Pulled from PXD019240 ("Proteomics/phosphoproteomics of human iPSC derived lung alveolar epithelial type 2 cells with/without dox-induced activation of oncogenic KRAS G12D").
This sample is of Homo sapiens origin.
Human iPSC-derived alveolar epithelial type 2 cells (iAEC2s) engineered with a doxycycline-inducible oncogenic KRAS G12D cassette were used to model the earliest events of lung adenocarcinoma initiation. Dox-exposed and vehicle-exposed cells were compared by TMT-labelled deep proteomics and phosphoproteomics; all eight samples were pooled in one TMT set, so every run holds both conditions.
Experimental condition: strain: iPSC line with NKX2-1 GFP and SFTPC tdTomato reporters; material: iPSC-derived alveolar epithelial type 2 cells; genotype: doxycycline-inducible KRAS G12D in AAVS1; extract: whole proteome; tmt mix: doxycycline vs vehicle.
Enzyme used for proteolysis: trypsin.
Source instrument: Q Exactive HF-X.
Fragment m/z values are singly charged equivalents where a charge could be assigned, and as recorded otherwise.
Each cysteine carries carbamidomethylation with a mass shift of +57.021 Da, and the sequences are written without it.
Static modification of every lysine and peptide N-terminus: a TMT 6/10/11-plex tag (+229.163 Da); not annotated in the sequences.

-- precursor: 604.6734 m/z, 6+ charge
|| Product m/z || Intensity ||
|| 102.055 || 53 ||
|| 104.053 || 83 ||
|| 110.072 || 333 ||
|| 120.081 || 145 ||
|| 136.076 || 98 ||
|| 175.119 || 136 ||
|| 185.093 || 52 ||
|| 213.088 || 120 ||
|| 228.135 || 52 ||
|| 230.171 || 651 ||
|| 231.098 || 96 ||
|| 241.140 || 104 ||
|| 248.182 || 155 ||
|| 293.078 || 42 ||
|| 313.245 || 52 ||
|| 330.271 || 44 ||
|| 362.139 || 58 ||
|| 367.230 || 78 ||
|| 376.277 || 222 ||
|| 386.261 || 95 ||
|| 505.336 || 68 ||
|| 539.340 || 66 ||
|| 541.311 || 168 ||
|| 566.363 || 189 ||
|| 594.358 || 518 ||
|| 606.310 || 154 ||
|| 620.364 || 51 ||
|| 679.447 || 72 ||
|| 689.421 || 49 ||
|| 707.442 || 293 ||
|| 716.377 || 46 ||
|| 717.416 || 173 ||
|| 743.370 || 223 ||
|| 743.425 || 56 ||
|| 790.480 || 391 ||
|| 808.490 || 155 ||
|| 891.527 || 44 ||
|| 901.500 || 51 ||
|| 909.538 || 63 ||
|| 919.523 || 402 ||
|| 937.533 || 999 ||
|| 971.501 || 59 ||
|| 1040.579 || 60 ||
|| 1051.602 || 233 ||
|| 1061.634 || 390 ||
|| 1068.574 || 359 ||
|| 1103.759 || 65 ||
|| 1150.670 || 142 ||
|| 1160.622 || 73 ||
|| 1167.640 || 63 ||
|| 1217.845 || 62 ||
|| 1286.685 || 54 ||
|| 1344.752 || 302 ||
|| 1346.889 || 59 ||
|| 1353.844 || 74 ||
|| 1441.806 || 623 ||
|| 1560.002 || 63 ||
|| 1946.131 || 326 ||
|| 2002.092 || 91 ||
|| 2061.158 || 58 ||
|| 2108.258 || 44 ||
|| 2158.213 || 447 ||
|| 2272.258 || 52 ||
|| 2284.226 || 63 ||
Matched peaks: 102.055 = immonium E; 104.053 = immonium M; 110.072 = immonium H; 120.081 = immonium F; 136.076 = immonium Y; 175.119 = y1; 185.093 = internal PD-CO; 213.088 = internal PD; 228.135 = internal NL; 230.171 = tag ion; 231.098 = internal TE; 241.140 = b2(2+); 362.139 = internal TEM; 367.230 = b1; 505.336 = internal FK; 541.311 = y5; 566.363 = a3; 594.358 = b3; 620.364 = internal DFK; 679.447 = a4; 707.442 = b4; 717.416 = internal PDFK; 790.480 = b5-H2O; 808.490 = b5; 891.527 = y12-NH3(2+); 901.500 = internal PPADYK; 909.538 = a6; 919.523 = b6-H2O; 937.533 = b6; 1040.579 = a7; 1061.634 = y7; 1068.574 = b7; 1167.640 = b8; 1344.752 = y10; 1441.806 = y11; 1946.131 = y13; 2061.158 = y14; 2158.213 = y15; 2272.258 = y16
Candidate: HNLITEMVALNPDFKPPADYKPPATR (0.99)
Modifications: only the fixed ones
Theoretical neutral mass: 3621.9950 Da
Precursor error: +0.5 ppm
Share of listed intensity explained: 79%
Bonds covered: 17 of 25
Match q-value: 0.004
Protein: Splicing factor 1 (SF1, Q15637)
Species: Homo sapiens
Observed mass: 3621.997 Da
Order not fixed by the main ion series: A9-L10, F14-K15, P17-D19, Y20-K21, P22-T25